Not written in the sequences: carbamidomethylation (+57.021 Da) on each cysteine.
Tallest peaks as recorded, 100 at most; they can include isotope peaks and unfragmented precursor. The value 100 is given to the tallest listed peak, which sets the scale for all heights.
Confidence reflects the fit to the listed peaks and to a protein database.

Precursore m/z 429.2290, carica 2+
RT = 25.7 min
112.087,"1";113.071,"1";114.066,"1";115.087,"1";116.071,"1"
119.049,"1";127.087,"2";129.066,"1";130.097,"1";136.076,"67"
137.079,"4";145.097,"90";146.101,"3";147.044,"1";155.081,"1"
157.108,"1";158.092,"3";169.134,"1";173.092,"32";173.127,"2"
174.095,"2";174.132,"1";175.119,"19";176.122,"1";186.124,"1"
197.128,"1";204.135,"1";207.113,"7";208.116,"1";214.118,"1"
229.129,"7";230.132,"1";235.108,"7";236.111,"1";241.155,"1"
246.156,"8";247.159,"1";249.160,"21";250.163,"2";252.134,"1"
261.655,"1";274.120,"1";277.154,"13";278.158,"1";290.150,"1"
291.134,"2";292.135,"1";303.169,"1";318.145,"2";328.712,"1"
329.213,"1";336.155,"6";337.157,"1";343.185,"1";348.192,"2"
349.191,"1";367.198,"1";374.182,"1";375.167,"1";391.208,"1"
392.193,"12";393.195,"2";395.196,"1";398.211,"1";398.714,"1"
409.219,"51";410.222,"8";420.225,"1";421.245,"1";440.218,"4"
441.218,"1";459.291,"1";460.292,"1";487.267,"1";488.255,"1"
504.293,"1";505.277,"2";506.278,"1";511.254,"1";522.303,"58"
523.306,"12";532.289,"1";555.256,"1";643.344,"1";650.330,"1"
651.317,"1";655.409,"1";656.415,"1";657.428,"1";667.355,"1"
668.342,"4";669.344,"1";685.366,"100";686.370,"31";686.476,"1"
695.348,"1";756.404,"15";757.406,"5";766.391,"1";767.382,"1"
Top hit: TAYLYAR (secure)
Elemental formula: C40H60N10O11; Calculated mass: 856.4443 Da; Mass error: -1.0 ppm; Intensity explained: 95%; Backbone bonds with an ion: 6 of 6; Residues whose order the peaks leave open: none
Marked peaks:
  175.119 y1
  246.156 y2
  409.219 y3
  522.303 y4
  261.655 y4^2+
  685.366 y5
  343.185 y5^2+
  756.404 y6
  173.092 b2
  336.155 b3
  157.108 y1-H2O
  158.092 y1-NH3
  229.129 y2-NH3
  391.208 y3-H2O
  392.193 y3-NH3
  504.293 y4-H2O
  505.277 y4-NH3
  668.342 y5-NH3
  155.081 b2-H2O
  318.145 b3-H2O
  145.097 a2
  420.225 precursor-H2O^2+
  207.113 internal AY-CO
  235.108 internal AY
  249.160 internal YL-CO
  277.154 internal YL
  348.192 internal AYL
  440.218 internal YLY
  511.254 internal AYLY
  112.087 immonium R-NH3
  136.076 immonium Y
  137.079 immonium Y M+1
  146.101 a2 M+1
  174.095 b2 M+1
  176.122 y1 M+1
  208.116 internal AY-CO M+1
  230.132 y2-NH3 M+1
  236.111 internal AY M+1
  247.159 y2 M+1
  250.163 internal YL-CO M+1
  278.158 internal YL M+1
  337.157 b3 M+1
  393.195 y3-NH3 M+1
  410.222 y3 M+1
  441.218 internal YLY M+1
  506.278 y4-NH3 M+1
  523.306 y4 M+1
  669.344 y5-NH3 M+1
  686.370 y5 M+1
  757.406 y6 M+1

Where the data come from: Conditions of this sample: run type: standard. How were the ions fragmented? By HCD. Material: synthetic peptides.